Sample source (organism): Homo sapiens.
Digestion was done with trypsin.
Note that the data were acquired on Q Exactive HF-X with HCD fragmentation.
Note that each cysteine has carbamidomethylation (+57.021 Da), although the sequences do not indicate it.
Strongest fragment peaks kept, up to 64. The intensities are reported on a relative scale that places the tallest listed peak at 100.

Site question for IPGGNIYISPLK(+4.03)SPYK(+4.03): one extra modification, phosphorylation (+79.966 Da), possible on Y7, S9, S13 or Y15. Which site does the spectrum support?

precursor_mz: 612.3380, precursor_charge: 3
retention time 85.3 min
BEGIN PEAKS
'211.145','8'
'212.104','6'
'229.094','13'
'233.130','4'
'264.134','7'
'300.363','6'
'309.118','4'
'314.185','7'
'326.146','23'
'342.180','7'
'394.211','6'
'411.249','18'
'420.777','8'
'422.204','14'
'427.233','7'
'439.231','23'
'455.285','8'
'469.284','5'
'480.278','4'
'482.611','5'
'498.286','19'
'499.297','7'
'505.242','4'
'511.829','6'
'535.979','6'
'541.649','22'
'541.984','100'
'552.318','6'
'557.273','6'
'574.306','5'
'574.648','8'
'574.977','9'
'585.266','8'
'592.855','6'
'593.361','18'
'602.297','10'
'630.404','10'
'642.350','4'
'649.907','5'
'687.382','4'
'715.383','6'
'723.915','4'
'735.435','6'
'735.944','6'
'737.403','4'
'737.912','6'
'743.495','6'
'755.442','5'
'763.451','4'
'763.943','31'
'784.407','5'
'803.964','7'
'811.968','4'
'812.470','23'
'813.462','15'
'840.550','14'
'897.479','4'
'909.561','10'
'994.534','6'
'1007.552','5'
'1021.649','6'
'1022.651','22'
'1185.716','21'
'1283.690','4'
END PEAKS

It sits on S9: IPGGNIYIS(+79.97)PLK(+4.03)SPYK(+4.03). A modification at S9 accounts for b(7) at 715.383 and y(8) at 1007.552, whereas one at Y7 does not. Localization to S9 is in line with y(4) at 498.286, y(5) at 630.404 and y(7) at 840.550; localization to S13 is not. Checked against y(3) at 411.249, y(4) at 498.286 and y(7) at 840.550: S9 fits, no fit for Y15.

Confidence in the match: 99%
Assigned peaks: 211.145 b(2) | 212.104 internal PGG | 229.094 internal GGN | 326.146 internal PGGN | 342.180 internal GGNI | 411.249 y(3) | 420.777 y(7)++ | 422.204 b(5)-NH3 | 439.231 b(5) | 455.285 y(8)-H3PO4++ | 480.278 y(4)-H2O | 498.286 y(4) | 511.829 y(9)-H3PO4++ | 552.318 b(6) | 574.648 y(15)+++ | 574.977 y(15)+++ M+1 | 593.361 y(10)-H3PO4++ | 602.297 internal PGGNIY | 630.404 y(5) | 642.350 y(10)++ | 649.907 y(11)-H3PO4++ | 687.382 a(7) | 715.383 b(7) | 735.435 y(13)-H3PO4++ | 743.495 y(6) | 763.943 y(14)-H3PO4++ | 784.407 y(13)++ | 812.470 y(15)-H3PO4++ | 840.550 y(7) | 897.479 b(9)-H3PO4 | 909.561 y(8)-H3PO4 | 994.534 b(10)-H3PO4 | 1007.552 y(8) | 1022.651 y(9)-H3PO4 | 1185.716 y(10)-H3PO4 | 1283.690 y(10)